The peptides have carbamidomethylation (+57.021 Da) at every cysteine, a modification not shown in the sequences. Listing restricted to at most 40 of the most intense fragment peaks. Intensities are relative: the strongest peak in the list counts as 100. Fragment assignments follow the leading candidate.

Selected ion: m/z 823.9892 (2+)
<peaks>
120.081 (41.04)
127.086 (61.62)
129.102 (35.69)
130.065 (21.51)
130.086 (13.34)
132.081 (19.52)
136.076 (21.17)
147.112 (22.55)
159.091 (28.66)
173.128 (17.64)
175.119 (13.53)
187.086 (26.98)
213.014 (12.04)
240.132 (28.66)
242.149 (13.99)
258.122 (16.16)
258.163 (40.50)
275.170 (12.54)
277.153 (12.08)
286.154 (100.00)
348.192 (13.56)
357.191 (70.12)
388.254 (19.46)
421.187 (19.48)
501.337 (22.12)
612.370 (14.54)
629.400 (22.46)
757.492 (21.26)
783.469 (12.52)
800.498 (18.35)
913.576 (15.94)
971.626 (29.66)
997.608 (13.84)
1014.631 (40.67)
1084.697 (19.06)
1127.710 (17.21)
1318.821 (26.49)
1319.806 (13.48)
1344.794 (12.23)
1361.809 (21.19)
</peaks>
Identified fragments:
147.112  y1
275.170  y2
388.254  y3
501.337  y4
629.400  y5
800.498  y6
913.576  y7
1014.631  y8
1127.710  y9
1361.809  y11
286.154  b2
357.191  b3
129.102  y1-H2O
130.086  y1-NH3
612.370  y5-NH3
783.469  y6-NH3
997.608  y8-NH3
1344.794  y11-NH3
242.149  int(QL)
258.122  int(WA)
277.153  int(YL)
348.192  int(AYL)
421.187  int(WAY)
136.076  immonium Y
159.091  immonium W
Candidate sequences:
* VWAYLTIK(carb)QLLQK (0.90)
Modified residues: carbamylation on K8 | Chemical formula: C79H127N19O19 | Precursor mass error: +5.0 ppm | Matched intensity: 61% | Cleavages seen: 11 of 12 | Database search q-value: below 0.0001 | Protein match: Uncharacterized protein (DPMN_117771, A0A9D4JPL9) | Position in protein: 551-563 | Taxon: Dreissena polymorpha | Measured neutral mass: 1645.964 Da

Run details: Material from Dreissena polymorpha was analysed. The peptides come from proteins digested with trypsin. The instrument in this experiment was Q Exactive HF.